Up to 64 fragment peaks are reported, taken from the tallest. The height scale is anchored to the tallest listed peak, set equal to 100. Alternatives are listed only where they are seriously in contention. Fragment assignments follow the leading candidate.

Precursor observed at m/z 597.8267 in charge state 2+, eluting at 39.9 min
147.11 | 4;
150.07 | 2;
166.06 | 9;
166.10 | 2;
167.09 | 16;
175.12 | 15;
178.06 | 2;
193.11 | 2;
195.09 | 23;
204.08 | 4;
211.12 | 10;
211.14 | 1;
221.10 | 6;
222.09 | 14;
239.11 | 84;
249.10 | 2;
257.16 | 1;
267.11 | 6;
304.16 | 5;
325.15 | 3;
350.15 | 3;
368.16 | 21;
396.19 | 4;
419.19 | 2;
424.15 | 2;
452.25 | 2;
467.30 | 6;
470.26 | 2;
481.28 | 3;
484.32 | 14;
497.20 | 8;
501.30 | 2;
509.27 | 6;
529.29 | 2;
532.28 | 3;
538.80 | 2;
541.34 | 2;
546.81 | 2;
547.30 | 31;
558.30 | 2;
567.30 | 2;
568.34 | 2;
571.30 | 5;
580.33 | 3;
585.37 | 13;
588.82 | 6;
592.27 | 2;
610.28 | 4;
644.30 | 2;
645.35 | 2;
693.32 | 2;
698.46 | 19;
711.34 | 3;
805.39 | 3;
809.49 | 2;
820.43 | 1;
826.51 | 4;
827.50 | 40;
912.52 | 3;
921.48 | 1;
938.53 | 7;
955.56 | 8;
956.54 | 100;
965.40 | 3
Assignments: {"y_1": 175.12, "y_4": 484.32, "y_5": 585.37, "y_6": 698.46, "y_7": 827.50, "y_8": 956.54, "y_9(2+)": 547.30, "b_2": 239.11, "b_3": 368.16, "b_4": 497.20, "b_5": 610.28, "b_6": 711.34, "y_2-NH3": 257.16, "y_4-NH3": 467.30, "y_5-NH3": 568.34, "y_7-H2O": 809.49, "y_8-H2O": 938.53, "y_8-NH3(2+)": 470.26, "b_2-H2O": 221.10, "b_3-H2O": 350.15, "b_5-H2O": 592.27, "b_6-H2O": 693.32, "a_2": 211.12, "parent-H2O(2+)": 588.82, "int PL": 211.14, "int HE-H2O": 249.10, "int HE": 267.11}
Best match: THEQ[Deamidated]LTPLVR
Probability: 99%
Other candidates: none in contention
PTMs: deamidation on Q4
Monoisotopic mass: 1193.6404 Da
Mass error: -1.3 ppm
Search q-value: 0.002
Residues whose order the peaks leave open: P7-V9

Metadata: The origin of the sample is Mus musculus. Recorded for this sample: genotype: wild type; material: platelet releasate; treatment: thrombin 0.5 U/ml; time: 5 min; sex: male. The enzyme used for digestion was trypsin. Mass spectrometer Q Exactive HF, fragmentation HCD.